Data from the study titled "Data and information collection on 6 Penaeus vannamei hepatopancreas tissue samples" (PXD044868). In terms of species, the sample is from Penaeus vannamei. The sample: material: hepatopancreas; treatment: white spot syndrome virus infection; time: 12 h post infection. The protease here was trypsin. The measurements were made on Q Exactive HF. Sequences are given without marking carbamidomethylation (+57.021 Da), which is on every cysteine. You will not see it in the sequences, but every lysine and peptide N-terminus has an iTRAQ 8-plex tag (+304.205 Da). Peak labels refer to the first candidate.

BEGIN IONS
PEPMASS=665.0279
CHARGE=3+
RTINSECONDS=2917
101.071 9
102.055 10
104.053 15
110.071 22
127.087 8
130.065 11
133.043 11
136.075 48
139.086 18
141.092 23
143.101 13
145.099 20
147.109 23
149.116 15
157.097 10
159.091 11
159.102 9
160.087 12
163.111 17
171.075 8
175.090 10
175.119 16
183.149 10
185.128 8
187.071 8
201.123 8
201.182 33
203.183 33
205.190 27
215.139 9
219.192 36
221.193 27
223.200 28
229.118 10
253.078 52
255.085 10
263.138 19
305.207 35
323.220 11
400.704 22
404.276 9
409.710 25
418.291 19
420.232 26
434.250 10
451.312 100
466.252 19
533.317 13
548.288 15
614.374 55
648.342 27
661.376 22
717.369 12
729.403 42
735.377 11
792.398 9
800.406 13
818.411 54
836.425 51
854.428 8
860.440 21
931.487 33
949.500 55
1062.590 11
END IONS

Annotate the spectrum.
451.312 -> y1+ +K, 614.374 -> y2+ +Y, 729.403 -> y3+ +D, 860.440 -> y4+ +M, 931.487 -> y5+ +A, 466.252 -> y5++, 420.232 -> b1+ +D, 533.317 -> b2+ +L, 648.342 -> b3+ +D, 735.377 -> b4+ +S, 836.425 -> b5+ +T, 949.500 -> b6+ +I, 1062.590 -> b7+ +L, 717.369 -> b4-H2O+, 818.411 -> b5-H2O+, 185.128 -> internal LA, 201.123 -> internal LD-CO, 215.139 -> internal TI, 229.118 -> internal LD, 104.053 -> imm(M), 136.075 -> imm(Y)

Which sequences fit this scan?
DLDSTILAMDYK
Match probability: 99%
Lower-ranked matches: none close

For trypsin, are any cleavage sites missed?
Missed cleavages: none.